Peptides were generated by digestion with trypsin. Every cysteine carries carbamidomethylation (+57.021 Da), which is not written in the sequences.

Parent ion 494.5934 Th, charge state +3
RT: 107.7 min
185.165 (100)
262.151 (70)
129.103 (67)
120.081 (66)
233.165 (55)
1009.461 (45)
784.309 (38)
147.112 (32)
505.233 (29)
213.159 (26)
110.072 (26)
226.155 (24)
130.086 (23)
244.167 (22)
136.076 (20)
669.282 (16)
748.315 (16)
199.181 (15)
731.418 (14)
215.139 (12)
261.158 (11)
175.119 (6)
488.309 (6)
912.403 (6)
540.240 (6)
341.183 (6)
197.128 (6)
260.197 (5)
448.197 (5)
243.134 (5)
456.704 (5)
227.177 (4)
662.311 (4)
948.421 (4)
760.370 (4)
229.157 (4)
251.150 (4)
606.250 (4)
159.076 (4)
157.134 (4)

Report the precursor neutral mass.
First m/z − 1.00728, then × 3: 1480.758 Da.

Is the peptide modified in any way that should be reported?
No, there is none to report.

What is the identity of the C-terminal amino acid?
Arginine (R).

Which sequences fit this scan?
VIFIPKDEYDSR
P(correct): 0.99
Also possible: none

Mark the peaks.
185.165 = a2, 262.151 = y2, 120.081 = immonium F, 233.165 = int IF-CO, 1009.461 = y8, 784.309 = y6, 505.233 = y8^2, 213.159 = b2, 226.155 = int PK, 136.076 = immonium Y, 669.282 = y5, 748.315 = int PKDEYD, 261.158 = int IF, 175.119 = y1, 912.403 = y7, 540.240 = y4, 341.183 = int PKD, 448.197 = y7-NH3^2, 456.704 = y7^2

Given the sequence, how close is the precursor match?
The mass error is +1.5 ppm, as the calculated m/z is 494.5927.

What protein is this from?
Lipid A biosynthesis lauroyl acyltransferase (B0X41_04170, A0AB36KE24, Helicobacter pylori), residues 111 to 122 (not unique: other genes encoding it, 3).